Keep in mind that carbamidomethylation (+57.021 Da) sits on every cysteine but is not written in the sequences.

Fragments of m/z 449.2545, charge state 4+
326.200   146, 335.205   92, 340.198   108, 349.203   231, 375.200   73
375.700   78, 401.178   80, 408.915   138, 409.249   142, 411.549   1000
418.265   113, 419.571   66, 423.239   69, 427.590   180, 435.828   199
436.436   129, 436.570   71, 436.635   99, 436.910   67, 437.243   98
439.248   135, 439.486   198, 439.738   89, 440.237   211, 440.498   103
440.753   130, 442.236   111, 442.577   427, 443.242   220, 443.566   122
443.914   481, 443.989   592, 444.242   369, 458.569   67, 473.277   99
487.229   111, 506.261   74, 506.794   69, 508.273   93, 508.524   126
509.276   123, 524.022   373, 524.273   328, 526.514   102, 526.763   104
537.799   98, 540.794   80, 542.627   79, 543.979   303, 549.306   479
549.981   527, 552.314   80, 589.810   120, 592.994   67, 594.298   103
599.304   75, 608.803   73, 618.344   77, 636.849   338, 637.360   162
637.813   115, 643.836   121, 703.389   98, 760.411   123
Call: unknown
Observed mass: 1792.989 Da

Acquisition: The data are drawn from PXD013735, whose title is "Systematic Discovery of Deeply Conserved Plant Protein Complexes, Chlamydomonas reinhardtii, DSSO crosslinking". The sample under study is from Chlamydomonas reinhardtii. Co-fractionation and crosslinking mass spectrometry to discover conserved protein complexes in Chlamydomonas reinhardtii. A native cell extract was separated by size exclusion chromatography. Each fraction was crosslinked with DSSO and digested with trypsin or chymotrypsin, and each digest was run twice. Sample details: run type: fraction series; strain: UTEX 90; material: whole-cell native extract; treatment: DSSO crosslinking (0.5 mM, 1 hour); extract: size exclusion chromatography fraction of native extract; fraction: SEC fraction 6. Digestion: chymotrypsin. Fragment spectra were generated by CID and measured on Orbitrap Fusion Lumos.